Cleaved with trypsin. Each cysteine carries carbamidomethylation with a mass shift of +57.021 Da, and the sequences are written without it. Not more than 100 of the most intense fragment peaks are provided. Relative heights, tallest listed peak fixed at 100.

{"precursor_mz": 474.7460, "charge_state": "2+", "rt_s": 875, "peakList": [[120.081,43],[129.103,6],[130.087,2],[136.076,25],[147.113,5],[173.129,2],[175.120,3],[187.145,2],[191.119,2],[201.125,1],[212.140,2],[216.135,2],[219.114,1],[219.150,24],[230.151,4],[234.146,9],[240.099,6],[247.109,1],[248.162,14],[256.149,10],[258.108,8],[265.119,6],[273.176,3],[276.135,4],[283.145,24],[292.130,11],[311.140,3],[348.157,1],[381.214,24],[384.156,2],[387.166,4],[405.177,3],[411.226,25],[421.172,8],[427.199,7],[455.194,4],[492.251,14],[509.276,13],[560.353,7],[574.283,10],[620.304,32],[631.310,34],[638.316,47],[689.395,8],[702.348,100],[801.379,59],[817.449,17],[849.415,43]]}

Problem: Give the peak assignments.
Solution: y1 = 147.11 | y2 = 248.16 | y3 = 411.23 | y4 = 574.28 | y5 = 631.31 | y6 = 702.35 | y7 = 849.42 | y1-H2O = 129.10 | y1-NH3 = 130.09 | y2-H2O = 230.15 | a2 = 219.15 | int. FA-CO = 191.12 | int. FA = 219.11 | int. YT-H2O = 247.11 | int. YT = 265.12 | int. FAG = 276.14 | int. AGY = 292.13 | int. GYY = 384.16 | int. AGYY = 455.19 | F immonium = 120.08 | Y immonium = 136.08

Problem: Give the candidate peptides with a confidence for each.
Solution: VFAGYYTK (secure)
Further peaks fit a co-eluting peptide: FYEQFSK (2+), giving y2 = 234.15 | b2 = 311.14 | y3 = 381.21 | y4 = 509.28 | y5 = 638.32 | y6 = 801.38